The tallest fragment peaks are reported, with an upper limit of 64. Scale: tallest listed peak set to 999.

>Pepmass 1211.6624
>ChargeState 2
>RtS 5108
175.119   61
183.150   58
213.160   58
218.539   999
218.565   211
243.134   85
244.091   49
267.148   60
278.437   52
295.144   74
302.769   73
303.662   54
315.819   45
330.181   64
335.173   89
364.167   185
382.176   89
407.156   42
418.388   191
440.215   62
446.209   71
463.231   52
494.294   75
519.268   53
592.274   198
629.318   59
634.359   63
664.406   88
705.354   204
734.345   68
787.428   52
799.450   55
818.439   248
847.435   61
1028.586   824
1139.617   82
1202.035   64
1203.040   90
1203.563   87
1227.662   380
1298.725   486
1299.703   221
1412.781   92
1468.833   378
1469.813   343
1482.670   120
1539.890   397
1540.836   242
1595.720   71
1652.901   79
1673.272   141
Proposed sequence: FFSLSTSLAGLAAQPILLEQGMK (0.99)
Mods: none; Molecular formula: C111H180N26O32S; Calculated monoisotopic mass: 2421.2978 Da; Mass error: +5.1 ppm; Protein: Transmembrane protein 70 homolog, mitochondrial (Tmem70, Q95SS8); Protein's organism: Drosophila melanogaster
Peak identities: 243.134 -> internal LE | 267.148 -> a2 | 295.144 -> b2 | 335.173 -> y3 | 364.167 -> b3-H2O | 382.176 -> b3 | 446.209 -> y4-NH3 | 463.231 -> y4 | 592.274 -> y5 | 705.354 -> y6 | 818.439 -> y7 | 1028.586 -> y9 | 1139.617 -> y10-NH3 | 1227.662 -> y11 | 1298.725 -> y12 | 1468.833 -> y14

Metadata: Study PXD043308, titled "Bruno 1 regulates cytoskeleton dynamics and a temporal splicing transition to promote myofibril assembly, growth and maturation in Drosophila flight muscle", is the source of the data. The sample under study is from Drosophila melanogaster. Recorded for this sample: material: flight muscle. The protease here was trypsin. Instrument used: Q Exactive HF. Fragmentation used: HCD.